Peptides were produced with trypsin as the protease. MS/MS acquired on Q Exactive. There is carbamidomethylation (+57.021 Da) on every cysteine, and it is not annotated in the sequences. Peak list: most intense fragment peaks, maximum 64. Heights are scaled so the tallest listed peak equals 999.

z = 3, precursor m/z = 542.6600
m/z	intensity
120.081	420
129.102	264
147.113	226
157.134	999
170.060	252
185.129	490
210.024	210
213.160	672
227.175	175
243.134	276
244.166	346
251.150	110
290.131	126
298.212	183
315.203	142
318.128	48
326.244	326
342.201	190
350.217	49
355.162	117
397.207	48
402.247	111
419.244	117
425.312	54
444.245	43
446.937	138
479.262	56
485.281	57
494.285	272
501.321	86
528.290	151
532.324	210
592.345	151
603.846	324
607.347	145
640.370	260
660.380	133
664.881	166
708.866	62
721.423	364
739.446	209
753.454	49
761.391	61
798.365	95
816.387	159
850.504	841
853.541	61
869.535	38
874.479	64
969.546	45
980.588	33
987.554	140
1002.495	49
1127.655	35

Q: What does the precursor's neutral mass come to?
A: Multiplying (m/z − 1.00728) by 3 gives a neutral mass of 1624.958 Da.

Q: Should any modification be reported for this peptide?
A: No modifications to list.

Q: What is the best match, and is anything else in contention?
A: ALLEVIHPLPVEAPK
Confidence: 0.99

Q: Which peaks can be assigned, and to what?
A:
157.134: a(2)
850.504: y(8)
213.160: int(VI)
185.129: b(2)
721.423: y(13)^2+
244.166: y(2)
243.134: int(LE)
494.285: y(9)^2+
129.102: y(1)-H2O
640.370: y(6)
147.113: y(1)
342.201: int(LEV)
298.212: b(3)
227.175: int(LL)
664.881: y(12)^2+
607.347: int(PLPVEA)
315.203: y(3)
987.554: y(9)
251.150: int(IH)
485.281: y(9)-H2O^2+
479.262: int(EVIH)
350.217: int(VIH)
753.454: y(7)
397.207: int(PVEA)
969.546: y(9)-H2O
444.245: y(4)

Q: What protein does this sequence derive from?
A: Twinfilin (twf-2, Q20173), residues 301 to 315.